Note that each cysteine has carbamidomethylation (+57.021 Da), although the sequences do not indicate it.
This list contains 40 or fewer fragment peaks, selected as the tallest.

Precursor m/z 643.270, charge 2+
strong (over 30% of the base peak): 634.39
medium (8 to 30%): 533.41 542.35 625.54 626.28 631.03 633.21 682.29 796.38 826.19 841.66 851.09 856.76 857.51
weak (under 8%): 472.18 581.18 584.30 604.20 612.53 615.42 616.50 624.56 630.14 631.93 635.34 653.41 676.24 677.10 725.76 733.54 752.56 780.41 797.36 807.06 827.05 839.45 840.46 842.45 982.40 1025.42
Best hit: SDTWNTDDGFK, probability 99%
PTMs: none
Formula: C55H76N14O22
Matched intensity: 45%
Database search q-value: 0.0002
Observed mass: 1284.525 Da
Annotation:
  581.18 y5
  682.29 y6
  796.38 y7
  982.40 y8
  542.35 y9++
  604.20 b5
  533.41 y9-H2O++
  472.18 b4-H2O
  634.39 parent-H2O++
  797.36 y7 isotope

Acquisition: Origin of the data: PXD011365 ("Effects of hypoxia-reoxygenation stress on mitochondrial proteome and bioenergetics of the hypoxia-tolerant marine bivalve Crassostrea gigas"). The origin of the sample is Magallana gigas. Sample details: material: gill mitochondria; extract: phosphoprotein-enriched mitochondrial proteins. Cleavage enzyme: trypsin. Fragment tolerance: 0.5 m/z.